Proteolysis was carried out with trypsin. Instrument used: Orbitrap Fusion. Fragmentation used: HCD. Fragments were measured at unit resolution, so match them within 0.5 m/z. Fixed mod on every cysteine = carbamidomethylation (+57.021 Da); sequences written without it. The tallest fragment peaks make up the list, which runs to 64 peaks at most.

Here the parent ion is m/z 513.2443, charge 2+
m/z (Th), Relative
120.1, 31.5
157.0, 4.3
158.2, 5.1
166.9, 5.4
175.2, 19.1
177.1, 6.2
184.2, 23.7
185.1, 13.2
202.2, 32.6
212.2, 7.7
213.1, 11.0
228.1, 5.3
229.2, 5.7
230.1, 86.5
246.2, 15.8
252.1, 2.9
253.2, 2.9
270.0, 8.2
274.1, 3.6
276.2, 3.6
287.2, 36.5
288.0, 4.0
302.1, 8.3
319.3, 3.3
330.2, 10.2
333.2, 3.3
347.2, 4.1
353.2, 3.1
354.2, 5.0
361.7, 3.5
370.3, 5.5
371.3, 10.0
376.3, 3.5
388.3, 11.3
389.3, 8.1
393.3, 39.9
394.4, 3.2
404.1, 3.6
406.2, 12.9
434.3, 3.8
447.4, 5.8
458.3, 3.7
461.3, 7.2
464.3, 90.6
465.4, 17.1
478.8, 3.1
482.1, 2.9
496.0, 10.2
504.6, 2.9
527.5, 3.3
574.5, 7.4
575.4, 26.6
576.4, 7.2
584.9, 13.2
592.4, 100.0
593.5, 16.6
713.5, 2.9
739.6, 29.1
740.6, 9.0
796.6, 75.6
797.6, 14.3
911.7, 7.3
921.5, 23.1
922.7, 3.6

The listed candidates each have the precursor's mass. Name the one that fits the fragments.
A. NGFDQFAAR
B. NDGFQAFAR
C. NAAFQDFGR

Best fit: B

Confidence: firm
Peak labels: y1 +R = 175.2, y2 +A = 246.2, y3 +F = 393.3, y4 +A = 464.3, y5 +Q = 592.4, y6 +F = 739.6, y6²⁺ = 370.3, y7 +G = 796.6, b2 +ND = 230.1, b3 +G = 287.2, b4 +F = 434.3, y1-NH3 = 158.2, y2-NH3 = 229.2, y3-NH3 = 376.3, y5-NH3 = 575.4, b2-H2O = 212.2, b2-NH3 = 213.1, b3-NH3 = 270.0, a2 = 202.2, a4 = 406.2, immonium F = 120.1, y3 isotope = 394.4, y4 isotope = 465.4, y5-NH3 isotope = 576.4, y5 isotope = 593.5, y6 isotope = 740.6, y7 isotope = 797.6